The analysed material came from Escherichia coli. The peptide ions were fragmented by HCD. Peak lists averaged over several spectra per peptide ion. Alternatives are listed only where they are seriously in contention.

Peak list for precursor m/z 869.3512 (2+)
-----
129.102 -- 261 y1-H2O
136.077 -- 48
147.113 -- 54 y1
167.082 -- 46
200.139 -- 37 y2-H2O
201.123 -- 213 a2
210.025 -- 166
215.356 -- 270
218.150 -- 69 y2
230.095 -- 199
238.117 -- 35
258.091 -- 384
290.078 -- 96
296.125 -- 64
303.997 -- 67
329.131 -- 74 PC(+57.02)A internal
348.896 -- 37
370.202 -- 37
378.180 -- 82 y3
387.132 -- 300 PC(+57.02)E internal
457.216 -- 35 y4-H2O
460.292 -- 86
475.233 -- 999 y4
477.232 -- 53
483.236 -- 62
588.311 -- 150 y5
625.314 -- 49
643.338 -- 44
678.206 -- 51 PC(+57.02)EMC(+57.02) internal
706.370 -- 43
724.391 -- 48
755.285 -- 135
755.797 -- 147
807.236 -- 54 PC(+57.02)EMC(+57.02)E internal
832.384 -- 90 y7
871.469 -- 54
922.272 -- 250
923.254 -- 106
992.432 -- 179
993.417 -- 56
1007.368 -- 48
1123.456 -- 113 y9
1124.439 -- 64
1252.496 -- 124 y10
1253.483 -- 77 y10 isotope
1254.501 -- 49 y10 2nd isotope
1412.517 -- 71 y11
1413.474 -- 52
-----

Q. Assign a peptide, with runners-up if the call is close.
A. DIPC(+57.02)EMC(+57.02)EDIPC(+57.02)AK
Conf.: high, 99%